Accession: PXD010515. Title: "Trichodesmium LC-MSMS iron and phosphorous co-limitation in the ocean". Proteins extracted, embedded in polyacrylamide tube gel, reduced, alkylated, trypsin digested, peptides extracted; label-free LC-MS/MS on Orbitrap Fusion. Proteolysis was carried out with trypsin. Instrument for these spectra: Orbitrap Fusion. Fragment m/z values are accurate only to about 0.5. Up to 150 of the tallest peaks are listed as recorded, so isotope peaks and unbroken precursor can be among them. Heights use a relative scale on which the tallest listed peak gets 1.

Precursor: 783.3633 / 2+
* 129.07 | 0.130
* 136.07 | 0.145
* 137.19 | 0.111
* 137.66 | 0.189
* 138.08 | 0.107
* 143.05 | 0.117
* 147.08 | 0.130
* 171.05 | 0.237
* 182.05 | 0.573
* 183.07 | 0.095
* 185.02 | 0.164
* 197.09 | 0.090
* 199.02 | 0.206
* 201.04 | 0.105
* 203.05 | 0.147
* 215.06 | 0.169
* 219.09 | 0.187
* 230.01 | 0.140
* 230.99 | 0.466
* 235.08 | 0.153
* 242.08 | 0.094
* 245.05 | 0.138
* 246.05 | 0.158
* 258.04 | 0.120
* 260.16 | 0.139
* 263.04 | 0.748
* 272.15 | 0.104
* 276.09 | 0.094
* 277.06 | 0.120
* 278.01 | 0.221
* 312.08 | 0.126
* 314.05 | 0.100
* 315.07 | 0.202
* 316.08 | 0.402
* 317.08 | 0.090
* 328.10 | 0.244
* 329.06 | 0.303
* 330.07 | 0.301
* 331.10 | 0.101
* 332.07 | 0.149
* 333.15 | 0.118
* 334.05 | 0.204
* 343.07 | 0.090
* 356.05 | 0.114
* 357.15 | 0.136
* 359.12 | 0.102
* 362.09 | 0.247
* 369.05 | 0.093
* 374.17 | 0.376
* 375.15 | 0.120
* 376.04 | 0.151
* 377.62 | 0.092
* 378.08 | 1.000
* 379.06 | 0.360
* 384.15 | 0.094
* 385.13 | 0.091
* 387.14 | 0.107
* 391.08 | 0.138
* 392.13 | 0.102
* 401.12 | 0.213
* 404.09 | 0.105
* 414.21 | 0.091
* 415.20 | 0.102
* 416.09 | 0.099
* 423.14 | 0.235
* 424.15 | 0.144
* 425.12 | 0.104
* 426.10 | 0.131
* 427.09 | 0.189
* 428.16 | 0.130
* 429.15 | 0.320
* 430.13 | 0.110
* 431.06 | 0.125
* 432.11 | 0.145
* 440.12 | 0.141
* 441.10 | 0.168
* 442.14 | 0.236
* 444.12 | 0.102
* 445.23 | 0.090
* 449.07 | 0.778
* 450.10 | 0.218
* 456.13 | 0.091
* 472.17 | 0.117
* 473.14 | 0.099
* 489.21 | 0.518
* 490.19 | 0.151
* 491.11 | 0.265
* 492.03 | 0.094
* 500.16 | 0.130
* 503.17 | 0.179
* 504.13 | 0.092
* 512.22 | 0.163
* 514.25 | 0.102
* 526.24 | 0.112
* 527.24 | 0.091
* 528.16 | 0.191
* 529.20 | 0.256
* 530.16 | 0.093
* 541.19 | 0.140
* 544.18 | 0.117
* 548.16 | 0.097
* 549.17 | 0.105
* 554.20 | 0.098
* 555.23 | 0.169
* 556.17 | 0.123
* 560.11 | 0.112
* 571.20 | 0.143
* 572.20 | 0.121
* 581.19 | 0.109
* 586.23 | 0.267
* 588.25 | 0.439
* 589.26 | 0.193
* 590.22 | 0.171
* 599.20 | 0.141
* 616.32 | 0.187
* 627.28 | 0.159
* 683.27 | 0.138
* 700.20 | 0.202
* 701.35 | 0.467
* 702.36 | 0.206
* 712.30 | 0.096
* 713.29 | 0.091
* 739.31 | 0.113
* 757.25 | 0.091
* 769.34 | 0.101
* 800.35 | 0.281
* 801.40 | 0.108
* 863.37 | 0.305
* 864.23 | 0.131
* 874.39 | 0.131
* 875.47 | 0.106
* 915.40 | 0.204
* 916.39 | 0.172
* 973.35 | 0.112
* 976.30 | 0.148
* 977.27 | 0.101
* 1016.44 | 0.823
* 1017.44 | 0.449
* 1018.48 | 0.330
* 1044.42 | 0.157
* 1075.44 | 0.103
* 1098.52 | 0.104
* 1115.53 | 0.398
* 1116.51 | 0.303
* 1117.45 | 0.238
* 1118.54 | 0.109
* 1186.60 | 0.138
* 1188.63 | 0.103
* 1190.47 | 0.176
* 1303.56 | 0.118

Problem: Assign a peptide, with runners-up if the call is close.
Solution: DM(+15.99)IDVLYNYFEK (confidence 99%)

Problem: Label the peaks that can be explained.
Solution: {"129.07": "y1-H2O", "136.07": "Imm-Y", "147.08": "y1", "235.08": "a2", "245.05": "b2-H2O", "263.04": "b2", "276.09": "y2", "376.04": "b3", "423.14": "y3", "489.21": "y7^2", "491.11": "b4", "492.03": "b4 M+1", "586.23": "y4", "700.20": "y5", "863.37": "y6", "864.23": "y6 M+1", "976.30": "y7", "977.27": "y7 M+1", "1075.44": "y8", "1190.47": "y9", "1303.56": "y10"}

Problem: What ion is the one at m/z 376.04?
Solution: The ion observed at m/z 376.04 is b3. It represents the first 3 residues (DMI), charge 1+.

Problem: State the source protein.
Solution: Dihydropteroate synthase (Tery_0697, Q118E2), residues 181 to 192.

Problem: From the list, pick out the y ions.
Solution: y1, y2, y3, y4, y5, y6, y7, y8, y9 and y10.